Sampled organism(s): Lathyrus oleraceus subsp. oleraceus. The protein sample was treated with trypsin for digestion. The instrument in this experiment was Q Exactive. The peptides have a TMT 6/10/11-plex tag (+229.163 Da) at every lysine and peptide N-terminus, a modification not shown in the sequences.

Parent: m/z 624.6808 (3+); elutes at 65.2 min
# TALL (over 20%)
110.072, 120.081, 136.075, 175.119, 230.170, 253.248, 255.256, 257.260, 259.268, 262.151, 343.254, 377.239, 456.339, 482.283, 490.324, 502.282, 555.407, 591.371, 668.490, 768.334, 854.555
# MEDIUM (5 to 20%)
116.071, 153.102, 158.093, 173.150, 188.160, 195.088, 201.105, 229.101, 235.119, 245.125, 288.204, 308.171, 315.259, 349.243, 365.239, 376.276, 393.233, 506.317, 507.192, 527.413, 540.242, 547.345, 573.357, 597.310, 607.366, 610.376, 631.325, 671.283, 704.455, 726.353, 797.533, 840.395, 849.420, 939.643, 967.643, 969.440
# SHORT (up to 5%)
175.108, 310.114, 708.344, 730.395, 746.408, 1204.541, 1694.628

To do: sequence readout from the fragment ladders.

The precursor sits at m/z 624.6808 with charge 3+, so the neutral mass is 1871.021 Da.

y series (read from the C-terminus; start 19.018, water plus a proton):
y1 175.119: +156.101 = R
y2 262.151: +87.032 = S
y4 540.242: +278.091 = perhaps D + Y, or F + M, or M + M(+15.99) (order unknown)
y5 671.283: +131.041 = M
y6 768.334: +97.051 = P
y 1204.541: +436.207 = a stretch of undetermined residues
Step from the last y ion to MH+: 667.49 = a stretch of undetermined residues

The b ladder begins at 1.007 (a proton) and is read from the N-terminus:
b1 343.254: +342.247 = L/I with the terminal +229.16
b2 456.339: +113.085 = L/I
b3 555.407: +99.068 = V
b4 668.490: +113.083 = L/I
b5 797.533: +129.043 = E
b6 854.555: +57.022 = G
b7 967.643: +113.088 = L/I

Across the two ladders, b 967.643 to the complement of y 768.334: 137.06 = H

Sequence with mass gaps: LLVLEGLHPM{278.091}SR. Leu and Ile weigh the same, so both are written L.

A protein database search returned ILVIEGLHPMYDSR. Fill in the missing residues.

278.091: YD, 278.090 by calculation
Peptide mass: 1871.018 Da (calculated).

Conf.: 0.99
Peak annotations: [(175.119, "y1 +R"), (262.151, "y2 +S"), (540.242, "y4 +YD"), (671.283, "y5 +M"), (768.334, "y6 +P"), (1204.541, "y10"), (343.254, "b1 +I"), (456.339, "b2 +L"), (555.407, "b3 +V"), (668.490, "b4 +I"), (797.533, "b5 +E"), (854.555, "b6 +G"), (967.643, "b7 +L"), (158.093, "y1-NH3"), (245.125, "y2-NH3"), (315.259, "a1"), (527.413, "a3"), (939.643, "a7"), (201.105, "int PM-CO"), (229.101, "int PM"), (235.119, "int HP"), (308.171, "int GLH"), (507.192, "int PMYD"), (110.072, "immonium H"), (136.075, "immonium Y"), (230.170, "tag ion")]